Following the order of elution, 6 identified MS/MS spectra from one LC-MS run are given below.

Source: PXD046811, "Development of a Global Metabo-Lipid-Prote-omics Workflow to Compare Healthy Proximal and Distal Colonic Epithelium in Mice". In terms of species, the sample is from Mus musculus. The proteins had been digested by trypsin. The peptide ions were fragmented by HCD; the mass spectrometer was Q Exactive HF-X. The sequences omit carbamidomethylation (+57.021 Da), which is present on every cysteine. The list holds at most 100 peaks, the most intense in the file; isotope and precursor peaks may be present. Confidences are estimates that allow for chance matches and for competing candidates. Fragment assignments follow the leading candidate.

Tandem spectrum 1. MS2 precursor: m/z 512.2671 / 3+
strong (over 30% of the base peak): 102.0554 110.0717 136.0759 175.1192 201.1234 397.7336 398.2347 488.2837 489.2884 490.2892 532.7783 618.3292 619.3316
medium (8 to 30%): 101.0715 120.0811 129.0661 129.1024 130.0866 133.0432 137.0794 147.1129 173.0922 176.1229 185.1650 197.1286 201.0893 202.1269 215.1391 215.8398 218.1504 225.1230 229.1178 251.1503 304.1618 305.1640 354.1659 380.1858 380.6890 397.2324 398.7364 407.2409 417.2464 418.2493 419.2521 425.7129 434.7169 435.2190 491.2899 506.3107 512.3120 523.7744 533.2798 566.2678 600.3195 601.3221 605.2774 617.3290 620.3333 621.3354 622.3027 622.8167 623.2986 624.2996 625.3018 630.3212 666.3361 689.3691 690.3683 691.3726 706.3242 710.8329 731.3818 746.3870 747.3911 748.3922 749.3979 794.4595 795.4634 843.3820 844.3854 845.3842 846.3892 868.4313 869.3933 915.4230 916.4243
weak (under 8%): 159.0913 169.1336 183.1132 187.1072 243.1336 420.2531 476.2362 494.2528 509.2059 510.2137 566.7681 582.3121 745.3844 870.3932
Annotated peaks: y1 147.1129; y6 630.3212; y8 868.4313; y8²⁺ 434.7169; y10²⁺ 532.7783; y11²⁺ 582.3121; b2 243.1336; y1-H2O 129.1024; y1-NH3 130.0866; y3-NH3²⁺ 173.0922; y8-H2O²⁺ 425.7129; y10-H2O²⁺ 523.7744; b2-H2O 225.1230; b3-H2O 354.1659; b12-NH3²⁺ 622.3027; a1 102.0554; a2 215.1391; imm Q 101.0715; imm H 110.0717; y8²⁺ 13C 435.2190; y10²⁺ 13C 533.2798
Rank 1: ELEVPVHTGPNSQK
Confidence in the match: 99%

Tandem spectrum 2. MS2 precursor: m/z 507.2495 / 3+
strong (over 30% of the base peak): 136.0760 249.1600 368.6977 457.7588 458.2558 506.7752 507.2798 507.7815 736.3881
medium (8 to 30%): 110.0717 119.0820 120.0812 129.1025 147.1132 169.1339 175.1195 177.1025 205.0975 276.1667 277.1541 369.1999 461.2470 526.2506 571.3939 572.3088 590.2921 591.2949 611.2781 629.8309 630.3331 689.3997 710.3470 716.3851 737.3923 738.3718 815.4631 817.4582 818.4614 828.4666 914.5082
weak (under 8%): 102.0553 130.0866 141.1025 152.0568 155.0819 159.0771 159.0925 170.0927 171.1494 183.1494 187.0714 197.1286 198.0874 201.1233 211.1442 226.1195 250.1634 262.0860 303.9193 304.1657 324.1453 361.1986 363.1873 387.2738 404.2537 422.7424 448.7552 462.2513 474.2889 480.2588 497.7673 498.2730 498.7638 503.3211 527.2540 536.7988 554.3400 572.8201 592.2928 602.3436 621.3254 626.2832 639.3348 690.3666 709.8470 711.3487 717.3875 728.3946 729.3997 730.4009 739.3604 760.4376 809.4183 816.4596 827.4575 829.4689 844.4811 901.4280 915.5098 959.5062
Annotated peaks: y1 175.1195; y2 361.1986; y4 602.3436; y5 716.3851; y6 844.4811; y6²⁺ 422.7424; y7 959.5062; y7²⁺ 480.2588; y8²⁺ 536.7988; y10²⁺ 629.8309; y11²⁺ 709.8470; b2 262.0860; y6-NH3 827.4575; imm W 159.0925; y10²⁺ 13C 630.3331; y5 13C 717.3875
Rank 1: TCDALDKNQLWR
Confidence in the match: 90%
Likely co-fragmented peptide: VPGAWVGTVK, 2+, precursor 507.30. Ions: y1 147.1132; b2 197.1286; y4 404.2537; y5 503.3211; y6 689.3997; y7 760.4376; y8 817.4582; y9 914.5082

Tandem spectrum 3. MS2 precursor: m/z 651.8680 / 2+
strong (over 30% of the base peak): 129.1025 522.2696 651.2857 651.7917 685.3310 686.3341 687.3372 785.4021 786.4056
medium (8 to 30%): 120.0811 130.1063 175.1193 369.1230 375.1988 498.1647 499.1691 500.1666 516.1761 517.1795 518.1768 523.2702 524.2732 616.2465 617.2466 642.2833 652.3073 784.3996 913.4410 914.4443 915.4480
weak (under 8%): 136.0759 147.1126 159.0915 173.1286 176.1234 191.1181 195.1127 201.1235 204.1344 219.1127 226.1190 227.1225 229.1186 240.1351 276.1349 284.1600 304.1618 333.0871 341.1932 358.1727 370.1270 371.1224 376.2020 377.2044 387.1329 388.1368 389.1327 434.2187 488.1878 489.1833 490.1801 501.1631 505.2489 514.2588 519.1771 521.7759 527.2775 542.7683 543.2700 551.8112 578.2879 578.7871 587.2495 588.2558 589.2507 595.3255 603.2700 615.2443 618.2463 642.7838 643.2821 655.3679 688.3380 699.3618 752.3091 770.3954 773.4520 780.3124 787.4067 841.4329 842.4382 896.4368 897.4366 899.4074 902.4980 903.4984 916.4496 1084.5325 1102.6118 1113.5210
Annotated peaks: y1 175.1193; y6 773.4520; y7 902.4980; y9 1102.6118; y9²⁺ 551.8112; y10²⁺ 595.3255; b2 201.1235; b3-H2O 284.1600; a2 173.1286; y1 13C 176.1234; y7 13C 903.4984
Rank 1: ISTVELEDLKR
Confidence in the match: 90%

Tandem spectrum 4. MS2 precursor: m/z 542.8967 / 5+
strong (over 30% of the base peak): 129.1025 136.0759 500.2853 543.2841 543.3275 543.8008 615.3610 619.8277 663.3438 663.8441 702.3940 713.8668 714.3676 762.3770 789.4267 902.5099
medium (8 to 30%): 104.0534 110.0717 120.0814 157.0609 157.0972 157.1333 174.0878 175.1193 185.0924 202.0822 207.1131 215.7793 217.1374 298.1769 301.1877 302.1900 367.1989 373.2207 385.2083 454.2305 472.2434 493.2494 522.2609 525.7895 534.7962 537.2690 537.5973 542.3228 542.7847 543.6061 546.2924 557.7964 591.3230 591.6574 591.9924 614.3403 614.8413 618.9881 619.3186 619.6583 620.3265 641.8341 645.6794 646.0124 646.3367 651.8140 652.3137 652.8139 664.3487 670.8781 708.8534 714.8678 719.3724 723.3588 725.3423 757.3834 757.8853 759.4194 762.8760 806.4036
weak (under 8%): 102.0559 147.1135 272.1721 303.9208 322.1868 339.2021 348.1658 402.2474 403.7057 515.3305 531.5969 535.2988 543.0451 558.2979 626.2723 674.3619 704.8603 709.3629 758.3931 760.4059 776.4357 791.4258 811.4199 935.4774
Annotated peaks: y3 373.2207; y9²⁺ 557.7964; y10²⁺ 614.3403; y11²⁺ 670.8781; y15³⁺ 591.3230; y16³⁺ 645.6794; b6 663.3438; b7 776.4357; y1-H2O 102.0559; b3-NH3 348.1658; b6-NH3 646.3367; b7-NH3 759.4194; imm H 110.0717; imm Y 136.0759; y9²⁺ 13C 558.2979; y15³⁺ 13C 591.6574; y15³⁺ 13C2 591.9924; y10²⁺ 13C 614.8413; y16³⁺ 13C 646.0124; b6 13C 664.3487
Rank 1: QVHIGQLYSTDKLIIENQEKPRT
Confidence in the match: 90%

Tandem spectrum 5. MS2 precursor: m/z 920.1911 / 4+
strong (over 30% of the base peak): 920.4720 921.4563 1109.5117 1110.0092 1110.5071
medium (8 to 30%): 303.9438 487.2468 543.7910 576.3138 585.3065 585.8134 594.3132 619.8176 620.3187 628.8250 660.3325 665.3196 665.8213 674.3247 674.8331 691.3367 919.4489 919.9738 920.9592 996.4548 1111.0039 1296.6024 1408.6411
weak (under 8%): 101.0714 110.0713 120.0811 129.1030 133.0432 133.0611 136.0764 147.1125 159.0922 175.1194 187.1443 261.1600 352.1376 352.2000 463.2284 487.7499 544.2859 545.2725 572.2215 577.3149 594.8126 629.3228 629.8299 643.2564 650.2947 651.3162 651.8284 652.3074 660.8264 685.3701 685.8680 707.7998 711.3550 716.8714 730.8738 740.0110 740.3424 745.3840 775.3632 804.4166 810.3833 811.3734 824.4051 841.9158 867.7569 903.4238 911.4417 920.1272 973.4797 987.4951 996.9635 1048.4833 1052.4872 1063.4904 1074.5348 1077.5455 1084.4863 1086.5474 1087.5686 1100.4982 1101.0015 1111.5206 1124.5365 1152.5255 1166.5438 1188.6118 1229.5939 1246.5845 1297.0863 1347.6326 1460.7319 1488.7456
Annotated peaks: y1 175.1194; y4 463.2284; y5 576.3138; y6 691.3367; y7 804.4166; y9 1048.4833; y12 1408.6411; y17²⁺ 996.4548; y19²⁺ 1109.5117; y19³⁺ 740.0110; y22²⁺ 1296.6024; b3 352.2000; b8 973.4797; b8²⁺ 487.2468; b9 1086.5474; b9²⁺ 543.7910; b10²⁺ 594.3132; b11 1347.6326; b11²⁺ 674.3247; b12 1460.7319; b12²⁺ 730.8738; y11-H2O²⁺ 652.3074; y18-NH3²⁺ 1052.4872; y19-H2O²⁺ 1100.4982; b10-H2O²⁺ 585.3065; b11-H2O²⁺ 665.3196; a2 187.1443; imm Q 101.0714; imm H 110.0713; imm F 120.0811; imm C(cam) 133.0432; b8²⁺ 13C 487.7499; y5 13C 577.3149; b10-H2O²⁺ 13C 585.8134; b10²⁺ 13C 594.8126; b11-H2O²⁺ 13C 665.8213; y19³⁺ 13C 740.3424; y17²⁺ 13C 996.9635; y19-H2O²⁺ 13C 1101.0015; y19²⁺ 13C 1110.0092; y19²⁺ 13C2 1110.5071; y19²⁺ 13C3 1111.0039
Rank 1: TLHLQHNELTCIPEGFEHLSCLEDLDLSSNR
Confidence in the match: 99%

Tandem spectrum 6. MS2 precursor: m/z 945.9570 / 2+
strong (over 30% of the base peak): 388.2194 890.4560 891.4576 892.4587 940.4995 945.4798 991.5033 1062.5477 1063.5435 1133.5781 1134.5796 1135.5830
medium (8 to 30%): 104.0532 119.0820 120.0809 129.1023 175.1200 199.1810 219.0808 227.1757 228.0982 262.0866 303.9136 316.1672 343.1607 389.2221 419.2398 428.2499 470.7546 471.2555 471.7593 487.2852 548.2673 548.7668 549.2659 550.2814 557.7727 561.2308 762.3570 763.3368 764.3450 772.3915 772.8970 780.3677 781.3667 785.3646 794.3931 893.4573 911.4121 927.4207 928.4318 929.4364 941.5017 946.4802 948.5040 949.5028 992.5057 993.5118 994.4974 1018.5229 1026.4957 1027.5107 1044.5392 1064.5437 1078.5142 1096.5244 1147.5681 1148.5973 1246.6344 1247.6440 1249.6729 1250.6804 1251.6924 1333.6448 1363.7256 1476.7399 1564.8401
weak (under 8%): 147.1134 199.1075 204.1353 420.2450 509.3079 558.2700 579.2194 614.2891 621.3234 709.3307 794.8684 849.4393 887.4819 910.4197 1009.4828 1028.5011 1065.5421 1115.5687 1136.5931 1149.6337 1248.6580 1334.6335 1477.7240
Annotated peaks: y1 147.1134; y8 887.4819; y9 1018.5229; y10 1147.5681; y11 1333.6448; y13²⁺ 772.3915; y1-H2O 129.1023; imm M 104.0532; y13²⁺ 13C 772.8970
Rank 1: EMSPLWEMVQDGIDLK
Confidence in the match: 90%